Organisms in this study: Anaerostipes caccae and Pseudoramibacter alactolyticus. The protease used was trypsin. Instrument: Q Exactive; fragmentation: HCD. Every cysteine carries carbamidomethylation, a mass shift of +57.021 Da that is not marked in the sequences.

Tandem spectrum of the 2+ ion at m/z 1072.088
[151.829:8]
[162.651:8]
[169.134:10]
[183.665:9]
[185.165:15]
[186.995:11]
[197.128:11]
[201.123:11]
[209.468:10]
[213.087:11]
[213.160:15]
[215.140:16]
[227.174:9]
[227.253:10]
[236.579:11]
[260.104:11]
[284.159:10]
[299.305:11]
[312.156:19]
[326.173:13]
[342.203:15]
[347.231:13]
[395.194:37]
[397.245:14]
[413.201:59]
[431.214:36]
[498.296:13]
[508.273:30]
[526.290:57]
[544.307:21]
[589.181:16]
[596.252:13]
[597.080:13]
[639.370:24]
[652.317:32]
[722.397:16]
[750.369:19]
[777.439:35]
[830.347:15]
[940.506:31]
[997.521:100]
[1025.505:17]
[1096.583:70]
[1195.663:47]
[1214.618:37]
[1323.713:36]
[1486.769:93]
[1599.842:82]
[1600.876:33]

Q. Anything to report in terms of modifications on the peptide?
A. No reportable modification.

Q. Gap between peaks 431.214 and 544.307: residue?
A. The two peaks differ by 113.093; this matches leucine or isoleucine (L/I), residue mass 113.084.

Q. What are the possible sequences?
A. ETVTIIYQVVGYSTELLSK
Est. probability: 99%
Competing matches: nothing close

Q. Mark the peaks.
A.
mz,ion
997.52,y_9
1486.77,y_13
1599.84,y_14
1096.58,y_10
413.20,b_4-18
526.29,b_5-18
1195.66,y_11
431.21,b_4
1323.71,y_12
777.44,y_7
940.51,y_8
639.37,b_6-18
544.31,b_5
312.16,b_3-18
215.14,int. TI
347.23,y_3
213.09,b_2-18
201.12,int. TV
197.13,int. TI-18
227.17,int. II

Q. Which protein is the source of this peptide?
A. Oxidoreductase NAD-binding domain protein (ANACAC_02626, B0MGB6, Anaerostipes caccae), residues 41 to 59.

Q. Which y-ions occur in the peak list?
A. y3, y7, y8, y9, y10, y11, y12, y13 and y14.